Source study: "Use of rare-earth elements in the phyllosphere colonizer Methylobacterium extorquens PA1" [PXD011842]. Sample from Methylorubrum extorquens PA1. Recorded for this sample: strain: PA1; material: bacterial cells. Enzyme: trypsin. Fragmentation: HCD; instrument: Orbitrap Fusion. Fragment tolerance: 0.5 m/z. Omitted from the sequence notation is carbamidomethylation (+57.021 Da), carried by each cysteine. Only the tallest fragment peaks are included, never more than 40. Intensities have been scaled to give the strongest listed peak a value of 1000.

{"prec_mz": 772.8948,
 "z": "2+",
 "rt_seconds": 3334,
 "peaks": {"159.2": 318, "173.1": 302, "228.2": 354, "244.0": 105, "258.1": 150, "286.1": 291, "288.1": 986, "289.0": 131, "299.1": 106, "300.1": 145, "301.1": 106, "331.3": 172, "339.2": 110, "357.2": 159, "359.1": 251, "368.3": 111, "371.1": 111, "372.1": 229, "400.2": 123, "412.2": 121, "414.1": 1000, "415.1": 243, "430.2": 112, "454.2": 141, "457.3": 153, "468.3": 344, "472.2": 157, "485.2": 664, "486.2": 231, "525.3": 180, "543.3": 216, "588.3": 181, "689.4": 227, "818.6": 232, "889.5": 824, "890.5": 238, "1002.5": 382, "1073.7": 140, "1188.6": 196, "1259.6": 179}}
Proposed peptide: TAIADAIAETGAESPK
Estimated confidence: very strong
Error: +1.3 ppm
Explained intensity: 43%
Bonds covered: 10 of 15
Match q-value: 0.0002
Order not fixed by the main ion series: T1-A2, G11-E13, S14-K16
Peaks accounted for: 173.1 (b2); 258.1 (a3); 286.1 (b3); 331.3 (y3); 339.2 (b4-H2O); 357.2 (b4); 454.2 (b5-H2O); 472.2 (b5); 525.3 (b6-H2O); 543.3 (b6); 588.3 (y6); 689.4 (y7); 818.6 (y8); 889.5 (y9); 890.5 (y9 M+1); 1002.5 (y10); 1073.7 (y11); 1188.6 (y12); 1259.6 (y13)